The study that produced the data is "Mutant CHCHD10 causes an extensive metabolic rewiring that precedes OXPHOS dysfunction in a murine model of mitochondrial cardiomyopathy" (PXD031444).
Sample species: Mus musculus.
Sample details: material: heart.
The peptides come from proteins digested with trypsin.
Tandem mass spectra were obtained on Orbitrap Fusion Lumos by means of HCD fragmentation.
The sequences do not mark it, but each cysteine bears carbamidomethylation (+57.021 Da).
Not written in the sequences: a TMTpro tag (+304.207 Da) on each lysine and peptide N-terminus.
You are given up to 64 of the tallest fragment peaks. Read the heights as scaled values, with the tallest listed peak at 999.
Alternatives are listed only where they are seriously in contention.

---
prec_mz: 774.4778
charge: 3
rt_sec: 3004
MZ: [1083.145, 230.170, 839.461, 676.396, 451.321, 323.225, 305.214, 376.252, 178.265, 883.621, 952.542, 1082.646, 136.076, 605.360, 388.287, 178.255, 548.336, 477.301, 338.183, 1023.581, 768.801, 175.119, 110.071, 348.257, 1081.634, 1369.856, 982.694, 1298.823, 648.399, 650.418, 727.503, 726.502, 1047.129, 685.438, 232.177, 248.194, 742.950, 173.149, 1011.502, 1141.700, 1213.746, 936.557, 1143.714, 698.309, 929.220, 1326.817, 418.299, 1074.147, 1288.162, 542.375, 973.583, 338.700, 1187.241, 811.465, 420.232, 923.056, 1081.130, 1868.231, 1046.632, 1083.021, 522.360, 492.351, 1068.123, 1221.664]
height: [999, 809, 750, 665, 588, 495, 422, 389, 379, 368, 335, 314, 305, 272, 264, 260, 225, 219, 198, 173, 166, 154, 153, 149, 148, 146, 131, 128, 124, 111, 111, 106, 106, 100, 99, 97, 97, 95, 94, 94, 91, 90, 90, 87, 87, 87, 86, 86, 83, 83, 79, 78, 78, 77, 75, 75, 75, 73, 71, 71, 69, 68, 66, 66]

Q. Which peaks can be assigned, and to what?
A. {"451.321": "y1 +K", "883.621": "y2 +K", "982.694": "y3 +V", "542.375": "y4 2+ +T", "1298.823": "y6 +SQ", "1369.856": "y7 +A", "685.438": "y7 2+", "923.056": "y12 2+", "973.583": "y13 2+ +T", "376.252": "b1 +A", "477.301": "b2 +T", "548.336": "b3 +A", "605.360": "b4 +G", "676.396": "b5 +A", "839.461": "b6 +Y", "952.542": "b7 +I", "1023.581": "b8 +A", "348.257": "a1", "648.399": "a5", "811.465": "a6", "768.801": "p-NH3 3+", "136.076": "immonium Y", "305.214": "whole tag"}

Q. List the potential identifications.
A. ATAGAYIASQTVKK
ID confidence: high, 90%

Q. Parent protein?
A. Proteasome subunit beta type-5 (Psmb5, O55234), residues 79 to 92.

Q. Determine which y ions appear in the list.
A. y1, y2, y3, y4, y6, y7, y12 and y13.

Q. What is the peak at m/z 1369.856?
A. What appears at m/z 1369.856 is y7, namely the last 7 residues (ASQTVKK), charge 1+.

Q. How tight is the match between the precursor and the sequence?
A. The m/z should be 774.4718 in theory, so the error is +7.7 ppm.